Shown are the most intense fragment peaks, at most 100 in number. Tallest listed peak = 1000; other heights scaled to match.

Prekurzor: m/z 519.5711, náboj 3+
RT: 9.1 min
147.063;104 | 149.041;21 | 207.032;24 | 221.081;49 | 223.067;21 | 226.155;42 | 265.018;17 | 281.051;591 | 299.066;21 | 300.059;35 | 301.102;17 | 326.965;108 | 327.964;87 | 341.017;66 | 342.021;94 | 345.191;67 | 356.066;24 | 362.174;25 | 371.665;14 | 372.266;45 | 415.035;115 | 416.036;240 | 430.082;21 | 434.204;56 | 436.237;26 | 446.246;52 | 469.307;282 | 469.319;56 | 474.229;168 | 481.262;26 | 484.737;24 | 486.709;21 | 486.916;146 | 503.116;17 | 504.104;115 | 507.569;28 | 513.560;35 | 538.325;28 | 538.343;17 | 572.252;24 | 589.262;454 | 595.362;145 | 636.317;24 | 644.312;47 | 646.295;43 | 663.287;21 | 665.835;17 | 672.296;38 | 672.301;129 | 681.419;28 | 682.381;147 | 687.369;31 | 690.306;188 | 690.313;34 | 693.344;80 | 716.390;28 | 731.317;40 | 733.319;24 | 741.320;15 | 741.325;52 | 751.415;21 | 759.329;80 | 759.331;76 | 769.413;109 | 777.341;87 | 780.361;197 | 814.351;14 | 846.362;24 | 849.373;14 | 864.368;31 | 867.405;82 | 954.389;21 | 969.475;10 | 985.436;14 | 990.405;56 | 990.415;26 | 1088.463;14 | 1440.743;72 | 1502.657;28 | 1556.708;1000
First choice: RTSEDTSSGS[+79.9663]PPKK
Reliability: very strong
Lower-ranked matches: none in contention
Molecular formula: C59H102N19O28P | Precursor error: +2.3 ppm | Matched intensity: 51% | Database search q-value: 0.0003 | Source protein: Apoptosis inhibitor 5 (Api5, B1WC49) | Residues: 455-468 | Measured neutral mass: 1555.691 Da | Residues the ladder does not order: R1-S3, P12-K14
Annotation:
ion	m/z
y3	372.266
y4	469.319
y5	636.317
y6	693.344
y7	780.361
y8	867.405
y8^2+	434.204
y9^2+	484.737
b3	345.191
b4	474.229
b5	589.262
b6	690.306
b7	777.341
b8	864.368
y5-H3PO4	538.343
y6-H3PO4	595.362
y7-H3PO4	682.381
y8-H3PO4	769.413
y8-H2O	849.373
b6-H2O	672.296
b7-H2O	759.329
b8-H2O	846.362
b10-H3PO4	990.415
prec-H3PO4^3+	486.916
prec-H2O^3+	513.560
prec	1556.708

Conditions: In terms of species, the sample is from Rattus rattus. Experimental condition: material: liver. The enzyme used for digestion was trypsin. Data were collected on TripleTOF 5600.